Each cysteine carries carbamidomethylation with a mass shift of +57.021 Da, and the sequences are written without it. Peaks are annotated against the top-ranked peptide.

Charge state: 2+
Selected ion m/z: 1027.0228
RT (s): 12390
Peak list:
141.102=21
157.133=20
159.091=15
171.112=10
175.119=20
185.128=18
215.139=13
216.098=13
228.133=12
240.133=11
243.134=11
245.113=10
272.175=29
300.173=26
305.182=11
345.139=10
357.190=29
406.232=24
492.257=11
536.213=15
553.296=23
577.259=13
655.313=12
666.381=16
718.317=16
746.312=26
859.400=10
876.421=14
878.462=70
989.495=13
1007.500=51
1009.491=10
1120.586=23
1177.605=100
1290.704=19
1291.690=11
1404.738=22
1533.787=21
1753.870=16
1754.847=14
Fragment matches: 305.182 (y3); 406.232 (y4); 553.296 (y5); 666.381 (y6); 878.462 (y8); 1007.500 (y9); 1120.586 (y10); 1177.605 (y11); 1290.704 (y12); 1404.738 (y13); 1533.787 (y14); 1753.870 (y16); 300.173 (b2); 357.190 (b3); 876.421 (b7); 989.495 (y9-H2O); 746.312 (b6-NH3); 859.400 (b7-NH3); 272.175 (a2); 171.112 (internal-LG); 215.139 (internal-IE-CO); 228.133 (internal-NL); 243.134 (internal-IE); 536.213 (internal-WGYE); 159.091 (immonium W)
Proposed sequence: IWGYENLGIEPDIFTSAK [0.99]
Mods: none | Elemental formula: C96H141N21O29 | Precursor mass error: +5.2 ppm | Intensity explained: 75% | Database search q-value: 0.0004 | Order not fixed by the main ion series: I1-W2, P11-D12, S16-K18

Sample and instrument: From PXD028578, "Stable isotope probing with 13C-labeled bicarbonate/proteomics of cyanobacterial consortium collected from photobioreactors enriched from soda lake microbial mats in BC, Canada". Biological source: Phormidium sp. OSCR. Sample conditions: material: cell pellet; treatment: 13C-bicarbonate (2% 13C); setting: stirred photobioreactor, 16:8 h light:dark. For digestion, trypsin was used. The mass spectrometer used was Q Exactive, with HCD as the fragmentation method.